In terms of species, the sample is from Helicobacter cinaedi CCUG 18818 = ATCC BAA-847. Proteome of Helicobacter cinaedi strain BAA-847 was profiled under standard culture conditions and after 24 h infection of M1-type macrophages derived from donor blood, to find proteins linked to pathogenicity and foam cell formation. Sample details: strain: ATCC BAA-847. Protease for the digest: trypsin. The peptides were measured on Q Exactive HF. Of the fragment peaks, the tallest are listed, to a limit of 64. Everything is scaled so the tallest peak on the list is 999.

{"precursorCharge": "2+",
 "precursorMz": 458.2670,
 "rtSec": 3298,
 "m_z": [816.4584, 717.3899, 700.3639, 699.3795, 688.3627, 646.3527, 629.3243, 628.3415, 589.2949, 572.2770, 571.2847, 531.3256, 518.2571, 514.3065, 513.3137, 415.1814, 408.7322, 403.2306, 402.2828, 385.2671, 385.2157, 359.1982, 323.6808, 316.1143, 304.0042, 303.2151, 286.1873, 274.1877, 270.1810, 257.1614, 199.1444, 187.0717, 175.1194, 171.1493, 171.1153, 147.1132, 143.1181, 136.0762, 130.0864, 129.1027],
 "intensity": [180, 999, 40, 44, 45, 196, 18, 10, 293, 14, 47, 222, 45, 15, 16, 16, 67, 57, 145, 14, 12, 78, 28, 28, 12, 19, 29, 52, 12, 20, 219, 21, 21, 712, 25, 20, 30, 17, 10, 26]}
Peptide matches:
* VVADEVRK (confidence 0.99)
PTMs: none | Elemental formula: C39H70N12O13 | Monoisotopic mass: 914.5185 Da | Error: +1.0 ppm | Bond coverage: 7 of 7 | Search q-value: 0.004 | Measured neutral mass: 914.519 Da | Stretches of unproven order: none
Peaks accounted for: {"147.1132": "y(1)", "303.2151": "y(2)", "402.2828": "y(3)", "531.3256": "y(4)", "646.3527": "y(5)", "323.6808": "y(5)(2+)", "717.3899": "y(6)", "359.1982": "y(6)(2+)", "816.4584": "y(7)", "408.7322": "y(7)(2+)", "199.1444": "b(2)", "270.1810": "b(3)", "129.1027": "y(1)-H2O", "130.0864": "y(1)-NH3", "286.1873": "y(2)-NH3", "513.3137": "y(4)-H2O", "257.1614": "y(4)-H2O(2+)", "628.3415": "y(5)-H2O", "629.3243": "y(5)-NH3", "699.3795": "y(6)-H2O", "700.3639": "y(6)-NH3", "171.1493": "a(2)", "187.0717": "int(AD)", "316.1143": "int(ADE)", "415.1814": "int(VADE)"}